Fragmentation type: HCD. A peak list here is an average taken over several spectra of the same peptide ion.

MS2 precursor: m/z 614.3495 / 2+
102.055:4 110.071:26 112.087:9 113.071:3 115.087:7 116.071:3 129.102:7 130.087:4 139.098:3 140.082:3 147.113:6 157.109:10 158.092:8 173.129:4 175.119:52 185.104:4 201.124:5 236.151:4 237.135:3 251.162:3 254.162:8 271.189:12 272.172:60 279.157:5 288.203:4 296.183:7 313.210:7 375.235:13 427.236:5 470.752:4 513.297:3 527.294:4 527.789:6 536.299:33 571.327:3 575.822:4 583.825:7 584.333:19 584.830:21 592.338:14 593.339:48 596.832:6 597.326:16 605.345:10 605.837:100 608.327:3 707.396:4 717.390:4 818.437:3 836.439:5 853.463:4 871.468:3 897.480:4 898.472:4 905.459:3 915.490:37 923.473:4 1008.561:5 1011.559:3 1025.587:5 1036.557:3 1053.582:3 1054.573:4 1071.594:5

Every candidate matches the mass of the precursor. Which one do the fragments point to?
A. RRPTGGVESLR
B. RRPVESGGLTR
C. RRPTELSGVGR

A - RRPTGGVESLR. The matched b and y ions number 14 for A, 8 for B and 10 for C.

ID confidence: 99%
Ion assignments:
E immonium	102.055
R-NH3 immonium	112.087
y_1-H2O	157.109
y_1-NH3	158.092
internal SL-CO	173.129
y_1	175.119
internal SL	201.124
internal RP	254.162
y_2	288.203
b_2-NH3	296.183
b_2	313.210
y_3	375.235
b_8++	427.236
b_9++	470.752
b_10++	527.294
y_10-NH3++	527.789
y_10++	536.299
prec-H2O++	605.345
prec-NH3++	605.837
b_6-NH3	608.327
b_7-NH3	707.396
y_7	717.390
y_8	818.437
b_8-NH3	836.439
b_8	853.463
y_9-H2O	897.480
y_9-NH3	898.472
y_9	915.490
b_9-NH3	923.473
a_10	1025.587
b_10-NH3	1036.557
b_10	1053.582
y_10-NH3	1054.573
y_10	1071.594